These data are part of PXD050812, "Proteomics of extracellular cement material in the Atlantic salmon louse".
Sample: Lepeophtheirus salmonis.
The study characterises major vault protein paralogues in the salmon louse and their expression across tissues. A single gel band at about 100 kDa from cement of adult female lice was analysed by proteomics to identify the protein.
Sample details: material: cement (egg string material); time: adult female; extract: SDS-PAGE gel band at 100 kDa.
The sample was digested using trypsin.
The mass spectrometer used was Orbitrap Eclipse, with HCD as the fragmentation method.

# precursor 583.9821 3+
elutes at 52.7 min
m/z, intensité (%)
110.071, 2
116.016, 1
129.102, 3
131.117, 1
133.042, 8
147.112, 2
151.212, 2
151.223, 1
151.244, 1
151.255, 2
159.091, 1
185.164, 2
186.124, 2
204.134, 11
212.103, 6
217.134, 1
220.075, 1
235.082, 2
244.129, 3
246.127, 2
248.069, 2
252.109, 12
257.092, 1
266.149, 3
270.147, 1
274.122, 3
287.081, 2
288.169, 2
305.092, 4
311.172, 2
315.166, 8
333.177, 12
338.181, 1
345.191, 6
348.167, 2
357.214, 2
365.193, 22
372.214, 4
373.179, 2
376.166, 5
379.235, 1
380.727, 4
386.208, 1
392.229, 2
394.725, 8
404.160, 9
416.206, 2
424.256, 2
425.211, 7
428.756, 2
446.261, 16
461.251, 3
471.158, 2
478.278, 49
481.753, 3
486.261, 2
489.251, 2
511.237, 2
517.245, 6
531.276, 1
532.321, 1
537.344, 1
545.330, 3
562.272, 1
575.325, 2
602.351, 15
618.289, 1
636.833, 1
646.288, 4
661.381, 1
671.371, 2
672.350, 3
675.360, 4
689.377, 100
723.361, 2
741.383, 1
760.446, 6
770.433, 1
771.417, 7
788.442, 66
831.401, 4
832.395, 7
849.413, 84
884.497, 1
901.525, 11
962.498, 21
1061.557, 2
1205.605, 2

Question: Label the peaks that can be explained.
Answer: y1 +K = 147.11, y2 +G = 204.13, y3 +E = 333.18, y4 +I = 446.26, y5 +V = 545.33, y6 +G = 602.35, y8 +C[+57.0215]S = 849.41, y8^2 = 425.21, y9 +I = 962.50, y9^2 = 481.75, y12^2 +PNV = 636.83, b2 +NH = 252.11, b3 +I = 365.19, b4 +L = 478.28, b5 +P = 575.33, b5^2 = 288.17, b6 +N = 689.38, b6^2 = 345.19, b7 +V = 788.44, b7^2 = 394.73, b8 +I = 901.53, b9 +C[+57.0215] = 1061.56, b11 +SG = 1205.61, y1-H2O = 129.10, y2-H2O = 186.12, y3-H2O = 315.17, y8-H2O = 831.40, y8-H2O^2 = 416.21, b2-NH3 = 235.08, b3-NH3 = 348.17, b4-NH3 = 461.25, b6-NH3 = 672.35, b7-H2O = 770.43, b7-NH3 = 771.42, b7-NH3^2 = 386.21, b8-NH3 = 884.50, a6 = 661.38, a7 = 760.45, internal PN = 212.10, internal C[+57.0215]S-CO = 220.08, internal SGV = 244.13, internal IC[+57.0215]-CO = 246.13, internal C[+57.0215]S = 248.07, internal IC[+57.0215] = 274.12, internal C[+57.0215]SG-H2O = 287.08, internal C[+57.0215]SG = 305.09, internal PNV = 311.17, internal SGVI = 357.21, internal C[+57.0215]SGV = 404.16, internal LPNV = 424.26, Imm-H = 110.07, Imm-C(cam) = 133.04

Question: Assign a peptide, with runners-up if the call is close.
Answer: NHILPNVIC[+57.0215]SGVIEGK
Reliability: high
Could also be: -

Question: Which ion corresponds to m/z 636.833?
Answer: m/z 636.833 represents y12^2, namely the last 12 residues (PNVICSGVIEGK), charge 2+.